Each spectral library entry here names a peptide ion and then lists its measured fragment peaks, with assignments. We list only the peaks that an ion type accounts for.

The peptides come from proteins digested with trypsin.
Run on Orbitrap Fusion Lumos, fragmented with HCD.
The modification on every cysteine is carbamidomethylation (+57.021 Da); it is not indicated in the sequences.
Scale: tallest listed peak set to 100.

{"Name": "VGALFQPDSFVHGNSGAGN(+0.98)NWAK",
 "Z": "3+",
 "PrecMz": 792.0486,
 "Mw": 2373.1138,
 "peak_list": [[120.081, 7, "imm(F)"], [147.112, 3, "y1"], [157.098, 8, "b2"], [218.150, 3, "y2"], [228.135, 29, "b3"], [242.150, 7, "GAL internal"], [276.136, 9, "FQ internal"], [313.224, 16, "a4"], [341.218, 8, "b4"], [389.219, 10, "LFQ internal"], [404.230, 3, "y3"], [447.188, 3, "PDSF internal"], [460.295, 5, "a5"], [488.291, 6, "b5"], [518.274, 14, "y4"], [546.260, 3, "PDSFV internal"], [588.353, 3, "a6"], [607.275, 6, "y12++"], [616.347, 7, "b6"], [633.298, 3, "y5"], [683.317, 4, "PDSFVH internal"], [690.322, 3, "y6"], [721.333, 3, "y14-H2O++"], [773.853, 6, "y15++"], [774.357, 8, "y15++ iso1"], [818.378, 3, "y8"], [831.372, 3, "y16++"], [870.892, 5, "y17-H2O++"], [871.386, 9, "y17-NH3++"], [879.898, 100, "y17++"], [905.416, 4, "y9"], [934.923, 12, "y18-H2O++"], [935.420, 37, "y18-NH3++"], [943.929, 9, "y18++"], [1008.945, 4, "y19-NH3++"], [1017.461, 28, "y19++"], [1074.002, 6, "y20++"], [1076.477, 14, "y11"], [1138.035, 4, "y22++"], [1138.533, 6, "y22++ iso1"], [1213.538, 15, "y12"]]}
Probability: 95%

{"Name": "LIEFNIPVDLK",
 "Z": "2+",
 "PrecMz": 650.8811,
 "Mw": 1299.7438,
 "peak_list": [[120.081, 15, "imm(F)"], [129.103, 6, "y1-H2O"], [147.113, 5, "y1"], [199.181, 96, "a2"], [215.140, 5, "IE-CO internal"], [227.176, 40, "b2"], [243.136, 7, "IE internal"], [249.125, 5, "EF-CO internal"], [260.197, 11, "y2"], [277.120, 4, "EF internal"], [312.158, 8, "PVD internal"], [356.219, 15, "b3"], [373.151, 11, "EFN-H2O internal"], [375.224, 8, "y3"], [391.164, 7, "EFN internal"], [425.240, 6, "IPVD internal"], [504.250, 8, "IEFN internal"], [553.339, 4, "y5-H2O"], [571.347, 92, "y5"], [600.304, 4, "b5-NH3"], [617.331, 7, "b5"], [684.435, 14, "y6"], [730.414, 4, "b6"], [798.478, 24, "y7"], [945.544, 50, "y8"], [1056.578, 13, "y9-H2O"], [1074.587, 100, "y9"], [1187.661, 7, "y10"]]}
Probability: 99%

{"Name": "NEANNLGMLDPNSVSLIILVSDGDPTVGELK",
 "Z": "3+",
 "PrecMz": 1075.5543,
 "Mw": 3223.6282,
 "peak_list": [[147.112, 6, "y1"], [199.180, 5, "LI-CO internal"], [227.176, 7, "LI internal"], [260.198, 13, "y2"], [314.207, 4, "SLI internal"], [427.292, 5, "SLII internal"], [446.263, 41, "y4"], [543.215, 9, "b5"], [545.331, 7, "y5"], [639.278, 10, "b6-NH3"], [656.300, 25, "b6"], [696.297, 4, "b7-NH3"], [713.327, 6, "b7"], [743.433, 84, "y7"], [827.331, 14, "b8-NH3"], [844.362, 10, "b8"], [858.458, 10, "y8"], [915.483, 51, "y9"], [940.418, 19, "b9-NH3"], [957.451, 24, "b9"], [1030.510, 46, "y10"], [1055.463, 7, "b10-NH3"], [1072.475, 39, "b10"], [1099.536, 8, "y11-H2O"], [1117.542, 100, "y11"], [1216.612, 63, "y12"], [1329.694, 34, "y13"], [1370.606, 5, "b13"], [1442.775, 21, "y14"], [1469.680, 6, "b14"], [1538.700, 11, "b15-H2O"]]}
Probability: 99%

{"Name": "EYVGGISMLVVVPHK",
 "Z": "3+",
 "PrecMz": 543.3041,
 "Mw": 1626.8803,
 "peak_list": [[110.072, 19, "imm(H)"], [129.103, 15, "y1-H2O"], [136.076, 22, "imm(Y)"], [147.114, 16, "y1"], [265.120, 55, "a2"], [275.103, 13, "b2-H2O"], [293.114, 21, "b2"], [296.199, 15, "VVP internal"], [315.167, 10, "GGIS internal"], [363.215, 10, "y3-H2O"], [374.174, 12, "b3-H2O"], [381.226, 100, "y3"], [480.294, 34, "y4"], [505.289, 12, "y9++"], [579.362, 59, "y5"], [618.862, 26, "y12++"], [678.434, 73, "y6"], [791.513, 52, "y7"], [922.553, 19, "y8"], [1009.581, 46, "y9"]]}
Probability: 99%